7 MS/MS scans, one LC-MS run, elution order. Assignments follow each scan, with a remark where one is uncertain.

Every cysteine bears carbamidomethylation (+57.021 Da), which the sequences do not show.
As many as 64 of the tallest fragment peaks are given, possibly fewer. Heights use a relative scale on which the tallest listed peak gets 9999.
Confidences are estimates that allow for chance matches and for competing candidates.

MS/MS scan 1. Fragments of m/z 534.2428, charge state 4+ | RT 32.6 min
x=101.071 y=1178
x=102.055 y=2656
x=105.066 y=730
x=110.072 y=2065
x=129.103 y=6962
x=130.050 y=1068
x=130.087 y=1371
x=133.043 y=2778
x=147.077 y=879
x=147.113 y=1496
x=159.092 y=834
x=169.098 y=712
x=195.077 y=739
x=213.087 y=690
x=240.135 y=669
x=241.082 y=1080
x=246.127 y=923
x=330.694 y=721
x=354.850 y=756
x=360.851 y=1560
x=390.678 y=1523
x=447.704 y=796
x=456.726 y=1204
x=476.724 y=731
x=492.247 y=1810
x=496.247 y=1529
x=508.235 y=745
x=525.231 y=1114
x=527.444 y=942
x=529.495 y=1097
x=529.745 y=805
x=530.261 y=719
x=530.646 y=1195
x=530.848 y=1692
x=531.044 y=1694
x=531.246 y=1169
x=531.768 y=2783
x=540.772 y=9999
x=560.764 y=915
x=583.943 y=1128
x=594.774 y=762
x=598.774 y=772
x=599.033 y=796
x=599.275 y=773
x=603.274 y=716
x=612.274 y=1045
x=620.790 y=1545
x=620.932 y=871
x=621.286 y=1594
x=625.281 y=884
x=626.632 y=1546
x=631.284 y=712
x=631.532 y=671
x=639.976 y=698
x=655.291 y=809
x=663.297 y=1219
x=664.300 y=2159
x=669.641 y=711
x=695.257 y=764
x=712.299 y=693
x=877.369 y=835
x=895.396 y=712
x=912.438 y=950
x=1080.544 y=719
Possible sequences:
#1 ANT[-18.0106]HQCLSCPAASRPGCHK (confidence 0.20)
#2 ANTHQCLS[-18.0106]CPAASRPGCHK (confidence 0.15)
Annotation (top candidate): 540.772 is y10(2+), 129.103 is y1-18, 531.768 is y10-18(2+), 133.043 is immonium C(cam), 664.300 is y12(2+), 110.072 is immonium H, 492.247 is y9(2+), 621.286 is y11(2+) iso1, 360.851 is y10(3+), 620.790 is y11(2+), 147.113 is y1, 130.087 is y1-17, 663.297 is b18(3+), 456.726 is y8(2+), 101.071 is immonium Q, 612.274 is y11-17(2+), 912.438 is y8, 877.369 is b8-17, 655.291 is y12-18(2+), 529.745 is p-18(4+), 447.704 is b8(2+), 1080.544 is y10, 240.135 is internal PAA

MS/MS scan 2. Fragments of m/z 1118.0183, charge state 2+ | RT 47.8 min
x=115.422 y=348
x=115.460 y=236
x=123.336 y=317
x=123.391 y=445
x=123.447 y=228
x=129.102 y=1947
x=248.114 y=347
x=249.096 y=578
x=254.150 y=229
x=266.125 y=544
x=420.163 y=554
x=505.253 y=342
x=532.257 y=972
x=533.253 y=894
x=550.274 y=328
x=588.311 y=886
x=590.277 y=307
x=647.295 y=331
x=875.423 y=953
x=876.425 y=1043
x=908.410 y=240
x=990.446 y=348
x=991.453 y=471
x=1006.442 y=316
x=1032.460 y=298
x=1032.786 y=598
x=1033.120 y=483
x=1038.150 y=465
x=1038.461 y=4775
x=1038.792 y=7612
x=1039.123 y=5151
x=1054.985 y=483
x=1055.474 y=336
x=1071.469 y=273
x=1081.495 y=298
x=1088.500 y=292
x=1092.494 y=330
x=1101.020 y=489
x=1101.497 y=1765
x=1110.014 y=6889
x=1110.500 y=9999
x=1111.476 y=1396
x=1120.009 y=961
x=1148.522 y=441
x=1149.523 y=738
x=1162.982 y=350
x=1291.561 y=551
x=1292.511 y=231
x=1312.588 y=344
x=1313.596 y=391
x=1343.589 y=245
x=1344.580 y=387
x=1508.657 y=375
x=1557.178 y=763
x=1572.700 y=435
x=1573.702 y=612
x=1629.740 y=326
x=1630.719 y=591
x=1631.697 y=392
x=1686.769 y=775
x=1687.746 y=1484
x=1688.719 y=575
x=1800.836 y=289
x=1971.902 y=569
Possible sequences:
#1 QHGNIGGPYYGTN[+0.9840]TADTGTGPR (confidence 0.85)
#2 QHGNIGGPYYGTNTADTGTGPR via the M+1 peak (confidence 0.05)
Calculated monoisotopic mass: 2233.9988 Da; Bonds covered: 6 of 21
Annotation (top candidate): 876.425 is y9 iso1, 875.423 is y9, 533.253 is b5-17, 588.311 is y6, 249.096 is b2-17, 420.163 is b4-17, 266.125 is b2, 1148.522 is y12, 990.446 is y10, 248.114 is b2-18, 647.295 is b7-17, 550.274 is b5

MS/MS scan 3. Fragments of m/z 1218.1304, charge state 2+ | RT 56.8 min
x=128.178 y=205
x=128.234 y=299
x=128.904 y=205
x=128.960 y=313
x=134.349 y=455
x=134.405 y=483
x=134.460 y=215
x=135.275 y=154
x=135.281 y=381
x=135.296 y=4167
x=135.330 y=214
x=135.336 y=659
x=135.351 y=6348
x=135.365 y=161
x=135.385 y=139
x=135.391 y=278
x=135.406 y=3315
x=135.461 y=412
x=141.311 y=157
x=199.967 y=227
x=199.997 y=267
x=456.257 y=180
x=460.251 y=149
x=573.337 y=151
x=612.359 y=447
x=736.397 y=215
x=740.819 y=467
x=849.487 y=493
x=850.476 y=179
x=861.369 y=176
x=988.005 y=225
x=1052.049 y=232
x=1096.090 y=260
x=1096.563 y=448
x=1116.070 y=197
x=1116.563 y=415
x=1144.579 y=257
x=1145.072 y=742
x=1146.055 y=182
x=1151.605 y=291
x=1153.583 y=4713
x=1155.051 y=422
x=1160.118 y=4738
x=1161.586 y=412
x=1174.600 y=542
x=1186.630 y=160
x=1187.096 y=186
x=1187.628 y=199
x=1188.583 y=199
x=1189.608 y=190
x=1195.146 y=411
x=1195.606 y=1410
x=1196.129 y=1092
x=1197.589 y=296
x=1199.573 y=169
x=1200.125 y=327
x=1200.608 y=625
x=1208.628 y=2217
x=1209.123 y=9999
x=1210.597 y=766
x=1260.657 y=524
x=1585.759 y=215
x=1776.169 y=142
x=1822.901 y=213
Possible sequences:
#1 N[+0.9840]ALRRPSYTNGPQEIYIQQGK via the M+1 peak (confidence 0.90)
Calculated monoisotopic mass: 2433.2401 Da; Bonds covered: 11 of 20
Annotation: 1209.123 is p-17(2+), 1160.118 is y20(2+), 1208.628 is p-18(2+), 1145.072 is b20(2+) iso1, 1174.600 is b10, 1260.657 is y11, 849.487 is y7, 612.359 is b5, 1116.563 is b19(2+) iso1, 1151.605 is y20-17(2+), 1144.579 is b20(2+), 1052.049 is b18(2+), 988.005 is b17(2+), 736.397 is y6, 1585.759 is b14, 1822.901 is y16, 1116.070 is b19(2+), 456.257 is b4, 573.337 is y5, 460.251 is y4

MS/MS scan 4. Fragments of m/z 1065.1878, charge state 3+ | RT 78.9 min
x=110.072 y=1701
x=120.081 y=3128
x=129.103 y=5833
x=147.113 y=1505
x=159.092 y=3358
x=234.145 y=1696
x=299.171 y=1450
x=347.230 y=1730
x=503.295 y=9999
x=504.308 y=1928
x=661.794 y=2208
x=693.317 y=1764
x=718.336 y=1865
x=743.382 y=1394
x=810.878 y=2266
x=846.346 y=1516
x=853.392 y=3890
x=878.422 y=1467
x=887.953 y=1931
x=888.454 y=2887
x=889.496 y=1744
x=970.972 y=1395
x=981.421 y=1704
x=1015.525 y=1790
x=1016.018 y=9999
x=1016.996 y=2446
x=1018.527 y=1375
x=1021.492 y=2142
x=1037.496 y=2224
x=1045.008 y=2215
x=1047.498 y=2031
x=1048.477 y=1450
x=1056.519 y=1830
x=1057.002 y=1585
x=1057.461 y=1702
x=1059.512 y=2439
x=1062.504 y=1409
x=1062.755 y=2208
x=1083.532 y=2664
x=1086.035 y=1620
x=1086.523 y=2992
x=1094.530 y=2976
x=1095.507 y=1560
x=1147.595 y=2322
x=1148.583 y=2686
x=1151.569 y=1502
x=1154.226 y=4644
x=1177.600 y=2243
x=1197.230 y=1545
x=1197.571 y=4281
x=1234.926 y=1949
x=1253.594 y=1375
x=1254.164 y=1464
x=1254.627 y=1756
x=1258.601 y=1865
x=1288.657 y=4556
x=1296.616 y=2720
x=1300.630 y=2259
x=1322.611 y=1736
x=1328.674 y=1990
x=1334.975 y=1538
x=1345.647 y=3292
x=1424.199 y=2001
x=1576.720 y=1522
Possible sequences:
#1 EAFGVNM[+15.9949]QIVRN[+0.9840]LQGENEEEDSGAIVTVK (confidence 0.45)
#2 EAFGVNM[+15.9949]QIVRNLQ[+0.9840]GENEEEDSGAIVTVK (confidence 0.20)
#3 EAFGVNM[+15.9949]QIVRNLQGEN[+0.9840]EEEDSGAIVTVK (confidence 0.15)
Annotation (top candidate): 129.103 is y1-18, 1345.647 is y24(2+), 120.081 is immonium F, 1094.530 is y20(2+), 1059.512 is p-17(3+), 1147.595 is y11, 1045.008 is y19(2+), 1258.601 is y12-18, 889.496 is y9, 347.230 is y3, 1086.035 is y20-17(2+), 1576.720 is y15, 147.113 is y1, 1018.527 is y10

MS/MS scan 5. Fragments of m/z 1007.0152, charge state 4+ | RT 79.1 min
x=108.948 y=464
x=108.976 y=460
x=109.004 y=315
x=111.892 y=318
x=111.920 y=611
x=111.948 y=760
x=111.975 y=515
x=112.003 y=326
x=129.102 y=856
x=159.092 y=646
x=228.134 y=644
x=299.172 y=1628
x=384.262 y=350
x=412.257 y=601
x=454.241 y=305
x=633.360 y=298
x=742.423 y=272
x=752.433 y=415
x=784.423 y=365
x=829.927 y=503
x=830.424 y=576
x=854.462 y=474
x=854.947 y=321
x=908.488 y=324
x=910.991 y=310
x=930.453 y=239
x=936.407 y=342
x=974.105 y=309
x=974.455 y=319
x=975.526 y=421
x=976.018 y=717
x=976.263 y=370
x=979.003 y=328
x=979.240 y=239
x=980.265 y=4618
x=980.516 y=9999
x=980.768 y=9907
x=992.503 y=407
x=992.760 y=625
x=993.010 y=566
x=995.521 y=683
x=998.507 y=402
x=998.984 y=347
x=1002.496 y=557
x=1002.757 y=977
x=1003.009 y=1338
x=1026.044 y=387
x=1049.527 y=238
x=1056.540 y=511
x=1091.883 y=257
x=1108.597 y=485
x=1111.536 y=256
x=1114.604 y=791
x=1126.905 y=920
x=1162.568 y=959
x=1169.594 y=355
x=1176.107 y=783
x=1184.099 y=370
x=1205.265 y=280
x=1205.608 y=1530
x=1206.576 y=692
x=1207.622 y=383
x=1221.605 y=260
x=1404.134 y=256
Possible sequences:
#1 LNALKPDNRIESEGGLIETW[+15.9949]NPNNKPFQCAGVALSR (confidence 0.35)
Annotation: 299.172 is b3, 1205.608 is y11, 1003.009 is p-17(4+) iso1, 1002.757 is p-17(4+), 1162.568 is y31(3+), 159.092 is immonium W, 228.134 is b2, 412.257 is b4, 830.424 is y15(2+) iso1, 829.927 is y15(2+), 854.462 is b16(2+), 975.526 is b18(2+), 752.433 is b7, 1026.044 is b19(2+), 1184.099 is b21(2+), 384.262 is a4, 910.991 is b17(2+), 454.241 is internal PNNK, 1205.265 is y32(3+), 1091.883 is y29(3+)

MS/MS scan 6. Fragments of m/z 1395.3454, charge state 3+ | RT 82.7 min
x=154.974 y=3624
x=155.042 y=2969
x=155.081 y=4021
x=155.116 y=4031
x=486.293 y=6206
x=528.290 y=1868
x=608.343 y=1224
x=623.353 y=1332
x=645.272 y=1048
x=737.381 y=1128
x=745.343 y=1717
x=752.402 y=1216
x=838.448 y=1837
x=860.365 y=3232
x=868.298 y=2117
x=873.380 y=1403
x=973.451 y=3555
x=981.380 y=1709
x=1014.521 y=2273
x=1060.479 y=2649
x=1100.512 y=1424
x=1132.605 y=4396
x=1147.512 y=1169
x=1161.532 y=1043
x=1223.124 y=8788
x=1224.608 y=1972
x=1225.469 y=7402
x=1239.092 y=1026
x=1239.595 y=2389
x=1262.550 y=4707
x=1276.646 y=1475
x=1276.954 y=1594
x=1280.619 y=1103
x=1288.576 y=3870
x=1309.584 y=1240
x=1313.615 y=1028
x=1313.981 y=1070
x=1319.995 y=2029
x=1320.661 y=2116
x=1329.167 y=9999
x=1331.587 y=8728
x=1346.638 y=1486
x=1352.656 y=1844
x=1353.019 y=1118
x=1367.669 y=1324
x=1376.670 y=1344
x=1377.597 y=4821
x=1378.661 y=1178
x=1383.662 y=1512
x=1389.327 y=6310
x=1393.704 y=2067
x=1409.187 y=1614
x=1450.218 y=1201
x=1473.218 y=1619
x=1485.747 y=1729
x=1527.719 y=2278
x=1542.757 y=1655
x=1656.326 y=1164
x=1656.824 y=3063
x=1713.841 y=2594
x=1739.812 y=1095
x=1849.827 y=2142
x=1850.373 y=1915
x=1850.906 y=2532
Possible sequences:
#1 LNECQLN[+0.9840]NLNALEPDHRVESEGGLIQTWNSQHPELK (confidence 0.85)
Calculated monoisotopic mass: 4183.0029 Da; Bonds covered: 17 of 35
Annotation: 1329.167 is y23(2+), 1223.124 is y21(2+), 1389.327 is p-18(3+), 486.293 is y4, 1656.824 is y29(2+) iso1, 1713.841 is y30(2+), 1239.595 is y10, 1527.719 is b13, 1320.661 is y23-17(2+), 1393.704 is y24(2+), 1352.656 is b24(2+), 838.448 is y7, 1485.747 is y26(2+), 1542.757 is y27(2+), 1473.218 is b26(2+), 1409.187 is b25(2+), 1100.512 is b9, 873.380 is b7, 623.353 is y5, 1367.669 is y11, 1450.218 is y25(2+), 1656.326 is y29(2+), 1280.619 is y22(2+), 1739.812 is b15, 645.272 is b5, 1239.092 is b21(2+)

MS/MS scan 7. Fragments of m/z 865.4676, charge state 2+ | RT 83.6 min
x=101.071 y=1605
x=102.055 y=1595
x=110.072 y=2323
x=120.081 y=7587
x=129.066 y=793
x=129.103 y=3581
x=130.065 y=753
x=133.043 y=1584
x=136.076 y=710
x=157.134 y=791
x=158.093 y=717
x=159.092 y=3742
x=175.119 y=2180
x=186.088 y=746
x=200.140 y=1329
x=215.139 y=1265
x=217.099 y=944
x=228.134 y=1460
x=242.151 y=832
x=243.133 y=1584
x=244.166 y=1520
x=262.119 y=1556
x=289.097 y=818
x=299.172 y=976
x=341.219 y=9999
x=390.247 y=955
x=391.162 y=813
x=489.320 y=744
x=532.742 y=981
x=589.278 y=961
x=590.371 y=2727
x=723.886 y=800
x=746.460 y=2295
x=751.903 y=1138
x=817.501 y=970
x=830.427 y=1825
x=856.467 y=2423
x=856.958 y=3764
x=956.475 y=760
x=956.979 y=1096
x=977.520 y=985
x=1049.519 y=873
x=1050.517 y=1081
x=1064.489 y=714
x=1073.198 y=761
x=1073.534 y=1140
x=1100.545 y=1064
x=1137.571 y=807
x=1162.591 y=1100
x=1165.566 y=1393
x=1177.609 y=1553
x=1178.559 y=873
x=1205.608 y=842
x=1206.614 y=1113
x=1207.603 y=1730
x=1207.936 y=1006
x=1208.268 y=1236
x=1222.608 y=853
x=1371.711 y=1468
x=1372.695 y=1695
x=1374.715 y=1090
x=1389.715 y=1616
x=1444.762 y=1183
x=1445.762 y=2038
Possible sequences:
#1 QVKN[+0.9840]NNPFSFLVPPK (confidence 0.30)
#2 QVKNN[+0.9840]NPFSFLVPPK (confidence 0.30)
#3 QVKNNN[+0.9840]PFSFLVPPK (confidence 0.10)
Annotation (top candidate): 341.219 is y3, 120.081 is immonium F, 856.958 is p-17(2+), 129.103 is y1-18, 856.467 is p-18(2+), 1372.695 is b12-17, 1389.715 is b12, 101.071 is a1, 244.166 is y2, 1371.711 is b12-18, 228.134 is b2, 200.140 is a2, 751.903 is y13(2+), 1374.715 is y12

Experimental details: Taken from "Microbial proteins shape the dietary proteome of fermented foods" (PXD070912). Bead-beating lysis in 5% SDS, S-Trap digestion with trypsin, 1 µg peptides on 75 cm PepMap C18 nanoLC, 140 min gradient, Orbitrap Exploris 480 DDA top-15. Recorded for this sample: material: tempeh; extract: SDS lysate, S-Trap tryptic peptides. Protease for the digest: trypsin. MS/MS on Orbitrap Exploris 480, fragmentation by HCD.